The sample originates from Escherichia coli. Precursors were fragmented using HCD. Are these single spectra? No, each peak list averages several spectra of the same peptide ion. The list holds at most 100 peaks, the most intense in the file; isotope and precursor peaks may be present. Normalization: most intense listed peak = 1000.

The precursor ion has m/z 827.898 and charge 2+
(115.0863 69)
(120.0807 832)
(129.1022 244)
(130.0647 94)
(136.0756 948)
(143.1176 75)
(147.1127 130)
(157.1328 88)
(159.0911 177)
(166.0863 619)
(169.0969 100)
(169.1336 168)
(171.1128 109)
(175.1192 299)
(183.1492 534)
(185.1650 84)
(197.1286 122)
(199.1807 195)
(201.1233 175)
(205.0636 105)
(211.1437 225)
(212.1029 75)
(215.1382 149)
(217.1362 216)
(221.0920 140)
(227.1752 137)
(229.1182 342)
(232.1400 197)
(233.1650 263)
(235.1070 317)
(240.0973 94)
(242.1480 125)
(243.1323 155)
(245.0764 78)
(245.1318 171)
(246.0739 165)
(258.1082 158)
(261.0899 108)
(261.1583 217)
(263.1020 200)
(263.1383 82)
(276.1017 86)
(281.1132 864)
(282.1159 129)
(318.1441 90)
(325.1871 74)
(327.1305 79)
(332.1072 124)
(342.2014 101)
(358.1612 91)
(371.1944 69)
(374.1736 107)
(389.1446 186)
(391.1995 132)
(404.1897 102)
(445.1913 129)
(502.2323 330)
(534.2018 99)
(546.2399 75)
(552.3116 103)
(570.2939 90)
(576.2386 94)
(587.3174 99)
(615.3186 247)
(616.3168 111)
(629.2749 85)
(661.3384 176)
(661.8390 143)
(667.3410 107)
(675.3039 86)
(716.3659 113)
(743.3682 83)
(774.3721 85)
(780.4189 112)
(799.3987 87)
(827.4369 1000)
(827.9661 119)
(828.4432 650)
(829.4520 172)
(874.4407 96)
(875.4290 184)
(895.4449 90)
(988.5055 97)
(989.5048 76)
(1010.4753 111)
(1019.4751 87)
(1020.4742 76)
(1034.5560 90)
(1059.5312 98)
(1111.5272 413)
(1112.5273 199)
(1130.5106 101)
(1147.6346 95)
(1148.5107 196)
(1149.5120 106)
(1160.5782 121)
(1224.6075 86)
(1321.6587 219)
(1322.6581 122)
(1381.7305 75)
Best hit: LMEQITTSDELIDF
Reliability: 99%
PTMs: none | Formula: C72H115N15O27S | Bond coverage: 9 of 13 | Protein match: Malate synthase A (aceB, P08997) | Position in protein: 510-523 | Species: Escherichia coli
Assignments:
166.0863 y1
281.1132 y2
245.1318 b2
374.1736 b3
502.2323 b4
615.3186 b5
716.3659 b6
1019.4751 b9
1148.5107 b10
263.1020 y2-H2O
799.3987 b7-H2O
1130.5106 b10-H2O
217.1362 a2
587.3174 a5
332.1072 internal SDE
342.2014 internal LID
358.1612 internal DEL
371.1944 internal EQI
389.1446 internal MEQ
445.1913 internal SDEL
120.0807 imm F
282.1159 y2 M+1
616.3168 b5 M+1
1020.4742 b9 M+1
1149.5120 b10 M+1